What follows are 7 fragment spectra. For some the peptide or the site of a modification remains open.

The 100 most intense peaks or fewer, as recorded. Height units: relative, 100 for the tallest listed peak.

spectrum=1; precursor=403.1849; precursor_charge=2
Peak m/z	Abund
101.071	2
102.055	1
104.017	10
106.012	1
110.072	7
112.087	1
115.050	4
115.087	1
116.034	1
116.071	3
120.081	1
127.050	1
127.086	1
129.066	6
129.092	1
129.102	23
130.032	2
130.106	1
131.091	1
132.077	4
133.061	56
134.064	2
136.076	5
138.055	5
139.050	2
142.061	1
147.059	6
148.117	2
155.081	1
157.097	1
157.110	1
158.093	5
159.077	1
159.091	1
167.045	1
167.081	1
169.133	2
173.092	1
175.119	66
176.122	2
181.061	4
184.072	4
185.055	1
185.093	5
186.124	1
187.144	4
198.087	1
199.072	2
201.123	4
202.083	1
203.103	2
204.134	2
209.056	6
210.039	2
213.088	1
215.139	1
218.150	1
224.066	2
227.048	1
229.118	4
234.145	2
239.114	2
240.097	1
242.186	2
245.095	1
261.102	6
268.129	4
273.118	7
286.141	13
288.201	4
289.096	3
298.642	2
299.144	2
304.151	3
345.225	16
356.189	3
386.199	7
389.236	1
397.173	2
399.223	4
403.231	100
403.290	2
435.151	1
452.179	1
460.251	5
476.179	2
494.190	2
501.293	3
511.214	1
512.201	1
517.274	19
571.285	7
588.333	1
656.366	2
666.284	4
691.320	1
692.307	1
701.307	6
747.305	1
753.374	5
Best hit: NC[+71.0371]GN[+0.9840]GLR 90%
Source protein: Diaminopimelate epimerase (dapF, O32114)
Explained peaks:
112.087  immonium R-17
157.110  y1-18
158.093  y1-17
175.119  y1
176.122  y1 isotope
261.102  a2
286.141  internal N[+0.9840]GL
288.201  y2
289.096  b2
345.225  y3
460.251  y4
517.274  y5
691.320  y6

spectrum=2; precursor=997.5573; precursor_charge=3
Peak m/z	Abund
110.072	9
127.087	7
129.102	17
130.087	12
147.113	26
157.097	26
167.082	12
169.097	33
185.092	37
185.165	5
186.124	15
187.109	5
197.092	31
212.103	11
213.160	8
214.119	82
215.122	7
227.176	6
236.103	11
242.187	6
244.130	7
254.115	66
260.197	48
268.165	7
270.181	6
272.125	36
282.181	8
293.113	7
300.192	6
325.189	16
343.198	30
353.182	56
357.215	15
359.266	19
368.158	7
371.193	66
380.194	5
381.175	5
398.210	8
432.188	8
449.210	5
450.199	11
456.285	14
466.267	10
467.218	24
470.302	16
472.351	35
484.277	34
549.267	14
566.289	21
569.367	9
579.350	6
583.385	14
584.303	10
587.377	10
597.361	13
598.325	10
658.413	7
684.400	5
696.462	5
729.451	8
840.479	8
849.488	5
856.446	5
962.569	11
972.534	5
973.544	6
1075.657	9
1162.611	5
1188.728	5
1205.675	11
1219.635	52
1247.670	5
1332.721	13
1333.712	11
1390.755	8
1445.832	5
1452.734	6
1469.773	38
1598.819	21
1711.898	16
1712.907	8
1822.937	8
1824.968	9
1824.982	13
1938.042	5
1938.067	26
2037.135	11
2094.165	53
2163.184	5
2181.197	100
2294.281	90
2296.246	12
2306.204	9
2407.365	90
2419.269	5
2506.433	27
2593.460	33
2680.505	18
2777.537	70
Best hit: VNPSSVILSGVLLLEHLGW[Trp->Kynurenin]NEAADLVIK 90%
Explained intensity: 79%
Backbone bonds with an ion: 25 of 27
Source protein: Isocitrate dehydrogenase [NADP] (icd, P39126)
Order not fixed by the main ion series: V1-N2, N20-E21
Explained peaks:
110.072  immonium H
129.102  y1-18
130.087  y1-17
147.113  y1
157.097  internal GV
167.082  internal PS-18
169.097  internal SV-18
185.092  internal PS
185.165  internal VI-28
186.124  a2
187.109  internal SV
197.092  b2-17
212.103  internal NP
213.160  internal VI
214.119  b2
215.122  b2 isotope
227.176  internal IL
242.187  y2-18
244.130  internal SGV
254.115  internal PSS-18
260.197  y2
270.181  internal GVL
272.125  internal PSS
282.181  internal SVI-18
300.192  internal SVI
357.215  internal LSGV
359.266  y3
371.193  internal PSSV
380.194  b4-18
381.175  b4-17
472.351  y4
484.277  internal PSSVI
566.289  b6-18
569.367  y5-18
584.303  b6
587.377  y5
597.361  internal PSSVIL
658.413  y6
729.451  y7
840.479  y8-18
856.446  y15^2
972.534  y9
973.544  y9 isotope
1162.611  y10
1219.635  y11
1332.721  y12
1452.734  y13-17
1469.773  y13
1598.819  y14
1711.898  y15
1712.907  y15 isotope
1824.982  y16
1938.067  y17
2037.135  y18
2094.165  y19
2163.184  y20-18
2181.197  y20
2294.281  y21
2407.365  y22
2506.433  y23
2593.460  y24
2680.505  y25
2777.537  y26

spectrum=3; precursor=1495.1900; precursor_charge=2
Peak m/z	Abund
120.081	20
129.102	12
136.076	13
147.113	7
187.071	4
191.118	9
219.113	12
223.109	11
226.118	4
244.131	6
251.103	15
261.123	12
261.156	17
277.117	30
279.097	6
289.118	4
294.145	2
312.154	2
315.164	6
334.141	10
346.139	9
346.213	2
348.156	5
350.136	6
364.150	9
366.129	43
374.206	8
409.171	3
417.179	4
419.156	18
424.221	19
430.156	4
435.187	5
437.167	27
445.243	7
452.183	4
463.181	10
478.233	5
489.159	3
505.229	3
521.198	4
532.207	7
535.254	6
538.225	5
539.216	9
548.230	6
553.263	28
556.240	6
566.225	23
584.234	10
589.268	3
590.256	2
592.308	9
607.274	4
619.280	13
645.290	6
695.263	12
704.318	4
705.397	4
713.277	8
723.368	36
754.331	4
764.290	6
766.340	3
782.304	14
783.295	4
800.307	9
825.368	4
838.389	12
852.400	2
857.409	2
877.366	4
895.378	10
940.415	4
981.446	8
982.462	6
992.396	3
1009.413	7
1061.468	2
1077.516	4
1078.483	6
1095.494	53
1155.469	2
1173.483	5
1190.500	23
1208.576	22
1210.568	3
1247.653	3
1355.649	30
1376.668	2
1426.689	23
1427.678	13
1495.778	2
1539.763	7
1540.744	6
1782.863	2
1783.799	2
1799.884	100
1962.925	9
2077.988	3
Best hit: SYDAFESINYPYIAFINE[Methyl]DGIEYNK 85%; else none of these 15%
Explained intensity: 82%
Backbone bonds with an ion: 20 of 24
Source protein: L-asparaginase 1 (ansA, P26900)
Order not fixed by the main ion series: S1-Y2, I8-N9, P11-Y12, G20-I21
Explained peaks:
120.081  immonium F
129.102  y1-18
136.076  immonium Y
147.113  y1
187.071  internal DA
191.118  internal AF-28
219.113  internal AF
223.109  a2
244.131  y2-17
251.103  b2
261.123  internal YP
261.156  y2
277.117  internal FE
279.097  internal YD
315.164  internal SIN
334.141  internal DAF
346.139  internal FES-18
348.156  internal AFE
350.136  internal YDA
364.150  internal FES
366.129  b3
374.206  internal PYI
409.171  a4
419.156  b4-18
424.221  y3
430.156  internal NE[Methyl]DG
435.187  internal AFES
437.167  b4
445.243  internal PYIA
463.181  internal DAFE
535.254  y4-18
553.263  y4
556.240  a5
566.225  b5-18
584.234  b5
592.308  internal PYIAF
695.263  b6-18
705.397  internal PYIAFI
713.277  b6
723.368  y6
782.304  b7-18
800.307  b7
838.389  y7
895.378  b8-18
981.446  y8
1009.413  b9-18
1095.494  y9
1173.483  b10-17
1190.500  b10
1208.576  y10
1355.649  y11
1426.689  y12
1539.763  y13
1782.863  y15-17
1799.884  y15
1962.925  y16

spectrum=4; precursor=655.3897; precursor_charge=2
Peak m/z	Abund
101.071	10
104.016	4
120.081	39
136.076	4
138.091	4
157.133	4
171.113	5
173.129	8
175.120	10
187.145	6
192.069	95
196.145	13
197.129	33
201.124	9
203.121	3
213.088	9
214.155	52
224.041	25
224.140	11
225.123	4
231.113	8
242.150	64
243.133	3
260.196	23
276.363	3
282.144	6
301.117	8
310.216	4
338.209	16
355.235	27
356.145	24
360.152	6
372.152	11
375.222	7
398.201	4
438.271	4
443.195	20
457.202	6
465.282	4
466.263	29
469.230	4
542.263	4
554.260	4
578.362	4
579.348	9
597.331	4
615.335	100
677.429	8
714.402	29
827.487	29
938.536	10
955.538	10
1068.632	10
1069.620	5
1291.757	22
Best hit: QLLQLVPE[Methyl]DLK 85%; else none of these 15%
Explained intensity: 59%
Backbone bonds with an ion: 7 of 10
Source protein: DNA topoisomerase 3 (topB, P96583)
Order not fixed by the main ion series: Q1-L2, P7-E8, L10-K11
Explained peaks:
101.071  a1
197.129  internal VP
214.155  a2
224.140  b2-18
225.123  b2-17
242.150  b2
260.196  y2
338.209  b3-17
355.235  b3
356.145  internal PE[Methyl]D
375.222  y3
438.271  internal QLVP
465.282  b4-18
466.263  b4-17
469.230  internal PE[Methyl]DL
578.362  b5-18
579.348  b5-17
597.331  y5-18
615.335  y5
677.429  b6-18
714.402  y6
827.487  y7
955.538  y8
1068.632  y9

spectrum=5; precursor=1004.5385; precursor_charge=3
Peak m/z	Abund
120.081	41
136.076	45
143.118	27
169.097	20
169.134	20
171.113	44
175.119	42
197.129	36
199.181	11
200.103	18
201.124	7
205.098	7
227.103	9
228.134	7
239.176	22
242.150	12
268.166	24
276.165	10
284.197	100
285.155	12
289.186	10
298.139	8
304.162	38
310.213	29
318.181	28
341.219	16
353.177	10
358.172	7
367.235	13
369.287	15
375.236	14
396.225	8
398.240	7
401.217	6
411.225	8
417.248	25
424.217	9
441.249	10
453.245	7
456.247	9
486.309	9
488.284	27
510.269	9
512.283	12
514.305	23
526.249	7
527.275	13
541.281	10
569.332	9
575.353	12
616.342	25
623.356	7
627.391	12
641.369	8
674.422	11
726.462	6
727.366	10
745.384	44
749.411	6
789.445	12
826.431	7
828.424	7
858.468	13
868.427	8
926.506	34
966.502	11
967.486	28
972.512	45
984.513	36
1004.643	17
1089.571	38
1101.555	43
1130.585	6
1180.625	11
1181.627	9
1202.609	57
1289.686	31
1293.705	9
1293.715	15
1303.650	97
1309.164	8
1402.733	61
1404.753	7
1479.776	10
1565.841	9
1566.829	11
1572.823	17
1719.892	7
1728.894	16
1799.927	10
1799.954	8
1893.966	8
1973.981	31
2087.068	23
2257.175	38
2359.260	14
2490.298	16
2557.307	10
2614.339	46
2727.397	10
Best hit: IGIIGGGSVGLLC[+71.0371]AYYLSLYHDVTVVTR selected as M+1 90%
Source protein: 2-dehydropantoate 2-reductase (panE, O34661)
Explained peaks:
136.076  immonium Y
143.118  a2
171.113  b2
175.119  y1
228.134  internal IGG
276.165  y2
284.197  b3
285.155  internal IGGG
341.219  internal GIIG
375.236  y3
575.353  y5
674.422  y6
789.445  y7
926.506  y8
1089.571  y9
1289.686  y11
1565.841  y13
1728.894  y14
1799.927  y15
1973.981  y16
2087.068  y17
2257.175  y19
2557.307  y23
2614.339  y24
2727.397  y25

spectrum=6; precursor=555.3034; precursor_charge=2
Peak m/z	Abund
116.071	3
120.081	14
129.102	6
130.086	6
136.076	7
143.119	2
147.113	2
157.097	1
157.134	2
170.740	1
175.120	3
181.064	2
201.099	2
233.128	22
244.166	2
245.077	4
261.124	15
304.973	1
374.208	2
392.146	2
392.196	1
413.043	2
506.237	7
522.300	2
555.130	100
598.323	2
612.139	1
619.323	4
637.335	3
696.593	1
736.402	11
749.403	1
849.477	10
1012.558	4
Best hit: unidentified

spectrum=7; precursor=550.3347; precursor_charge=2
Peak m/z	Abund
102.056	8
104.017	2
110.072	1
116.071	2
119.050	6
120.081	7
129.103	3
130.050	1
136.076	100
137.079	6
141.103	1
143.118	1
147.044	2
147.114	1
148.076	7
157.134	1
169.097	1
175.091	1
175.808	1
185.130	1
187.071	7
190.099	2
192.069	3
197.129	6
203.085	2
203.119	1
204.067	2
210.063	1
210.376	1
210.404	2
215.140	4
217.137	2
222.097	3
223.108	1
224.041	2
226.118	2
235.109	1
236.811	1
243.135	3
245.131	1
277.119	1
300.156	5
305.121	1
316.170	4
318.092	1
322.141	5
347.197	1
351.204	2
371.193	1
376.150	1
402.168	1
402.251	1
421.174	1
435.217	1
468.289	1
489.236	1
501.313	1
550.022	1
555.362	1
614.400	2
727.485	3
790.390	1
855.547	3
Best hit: FPQLLVNVR[Methyl] 35%; else none of these 65%
Explained peaks:
120.081  immonium F
217.137  a2
245.131  b2
402.251  y3
468.289  y8-17^2
501.313  y4
614.400  y5
727.485  y6
855.547  y7

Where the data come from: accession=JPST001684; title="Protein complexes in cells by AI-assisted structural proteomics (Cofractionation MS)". Sample organism: Bacillus subtilis subsp. subtilis str. 168. Enzyme: trypsin. Acquired on Q Exactive.